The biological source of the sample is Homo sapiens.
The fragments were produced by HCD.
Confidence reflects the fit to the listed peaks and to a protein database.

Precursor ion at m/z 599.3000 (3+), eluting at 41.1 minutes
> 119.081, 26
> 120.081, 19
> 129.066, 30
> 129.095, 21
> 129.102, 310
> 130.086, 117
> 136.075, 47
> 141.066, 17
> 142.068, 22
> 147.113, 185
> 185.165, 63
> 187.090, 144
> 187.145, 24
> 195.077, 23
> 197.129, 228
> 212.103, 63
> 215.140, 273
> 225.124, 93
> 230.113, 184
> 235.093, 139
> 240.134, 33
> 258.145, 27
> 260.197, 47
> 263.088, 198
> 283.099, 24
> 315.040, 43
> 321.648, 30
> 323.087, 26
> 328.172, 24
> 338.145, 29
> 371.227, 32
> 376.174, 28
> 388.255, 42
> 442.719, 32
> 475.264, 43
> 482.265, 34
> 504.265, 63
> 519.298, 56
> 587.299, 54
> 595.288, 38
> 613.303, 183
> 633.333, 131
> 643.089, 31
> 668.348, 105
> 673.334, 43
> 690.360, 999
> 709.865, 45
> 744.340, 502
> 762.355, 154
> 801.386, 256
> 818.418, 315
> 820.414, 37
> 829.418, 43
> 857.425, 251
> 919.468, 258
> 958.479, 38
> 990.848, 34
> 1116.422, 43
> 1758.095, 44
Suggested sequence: DTIRM(ox)MITQGNMQLK
ID confidence: 50%
Could also be: DTIRMM(ox)ITQGNMQLK 45%
Positional isomers that this scan does not fully resolve.
Protein: LYR motif-containing protein 2 (LYRM2, Q9NU23); Observed mass: 1794.878 Da
Peaks accounted for (best match):
147.11 y1
260.20 y2
388.26 y3
519.30 y4
633.33 y5
690.36 y6
818.42 y7
919.47 y8
129.10 y1-H2O
130.09 y1-NH3
371.23 y3-NH3
673.33 y6-NH3
801.39 y7-NH3